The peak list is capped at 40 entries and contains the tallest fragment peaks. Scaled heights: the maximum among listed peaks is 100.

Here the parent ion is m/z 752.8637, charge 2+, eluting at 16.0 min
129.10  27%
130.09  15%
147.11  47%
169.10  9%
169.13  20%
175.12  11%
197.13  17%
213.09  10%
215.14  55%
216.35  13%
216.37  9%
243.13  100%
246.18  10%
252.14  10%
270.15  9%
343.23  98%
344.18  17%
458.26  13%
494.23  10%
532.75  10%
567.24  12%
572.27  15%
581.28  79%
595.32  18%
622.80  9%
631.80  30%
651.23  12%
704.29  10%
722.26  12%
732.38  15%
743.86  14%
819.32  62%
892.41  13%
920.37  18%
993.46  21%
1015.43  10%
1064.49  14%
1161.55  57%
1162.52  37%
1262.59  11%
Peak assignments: y1-18 (129.10); y1-17 (130.09); y1 (147.11); int(PA) (169.10); int(PV-28) (169.13); int(PV) (197.13); int(DP) (213.09); a2 (215.14); b2 (243.13); y2 (246.18); int(TPA-18) (252.14); int(TPA) (270.15); y3 (343.23); b3 (344.18); y4 (458.26); y9^2 (532.75); int(PATC[+57.0215]H) (567.24); y10-18^2 (572.27); y10^2 (581.28); y5 (595.32); y11-18^2 (622.80); y11^2 (631.80); int(PATC[+57.0215]HH) (704.29); y6 (732.38); precursor-18^2 (743.86); y7 (892.41); y8 (993.46); y9 (1064.49); y10 (1161.55); y11 (1262.59)
Call: LETPATC[+57.0215]HHDPVK 99%
Mass error: -0.8 ppm
Bonds covered: 11 of 12
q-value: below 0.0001
Protein: Glucosidase 2 subunit beta (EmuJ_000532800, A0A068Y6W2)
Neutral mass: 1503.713 Da
Order taken from the database: L1-E2

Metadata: The sample analysed here came from Echinococcus multilocularis. Proteins were cut into peptides with trypsin. Ions fragmented via HCD.